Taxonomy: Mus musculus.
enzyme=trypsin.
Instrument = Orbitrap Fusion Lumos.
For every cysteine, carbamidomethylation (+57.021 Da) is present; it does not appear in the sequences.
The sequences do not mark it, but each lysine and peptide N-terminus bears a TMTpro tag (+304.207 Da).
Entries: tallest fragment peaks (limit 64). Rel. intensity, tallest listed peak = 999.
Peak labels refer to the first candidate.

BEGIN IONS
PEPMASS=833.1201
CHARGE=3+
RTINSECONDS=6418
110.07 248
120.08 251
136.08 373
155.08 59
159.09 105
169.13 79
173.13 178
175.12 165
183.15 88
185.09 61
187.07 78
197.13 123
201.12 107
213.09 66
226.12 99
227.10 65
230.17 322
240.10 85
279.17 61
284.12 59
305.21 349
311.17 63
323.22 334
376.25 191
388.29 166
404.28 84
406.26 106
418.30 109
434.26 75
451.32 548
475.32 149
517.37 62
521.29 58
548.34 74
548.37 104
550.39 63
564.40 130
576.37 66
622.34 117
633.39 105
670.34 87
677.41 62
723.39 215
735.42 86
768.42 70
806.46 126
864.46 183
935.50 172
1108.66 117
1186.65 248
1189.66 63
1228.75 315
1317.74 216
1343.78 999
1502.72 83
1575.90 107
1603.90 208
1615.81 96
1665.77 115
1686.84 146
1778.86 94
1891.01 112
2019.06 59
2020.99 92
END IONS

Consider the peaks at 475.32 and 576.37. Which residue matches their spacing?
gap=101.05; residue=threonine (T); residue mass=101.05

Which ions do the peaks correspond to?
279.17: y2 +LF | 376.25: b1 +A | 475.32: b2 +V | 576.37: b3 +T | 633.39: b4 +G | 1228.75: b6 +YK | 1343.78: b7 +D | 1603.90: b9 +PY | 1891.01: b12 +TGE | 2019.06: b13 +Q | 548.37: a3 | 1575.90: a9 | 768.42: internal GYKD | 120.08: F immonium | 136.08: Y immonium | 305.21: cleaved tag

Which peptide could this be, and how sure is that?
AVTGYKDPYTGEQISLF
Estimated confidence: 99%

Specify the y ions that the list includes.
y2.

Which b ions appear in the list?
b1, b2, b3, b4, b6, b7, b9, b12 and b13.

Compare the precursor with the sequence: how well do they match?
m/z (calc) = 833.1205; error = -0.5 ppm.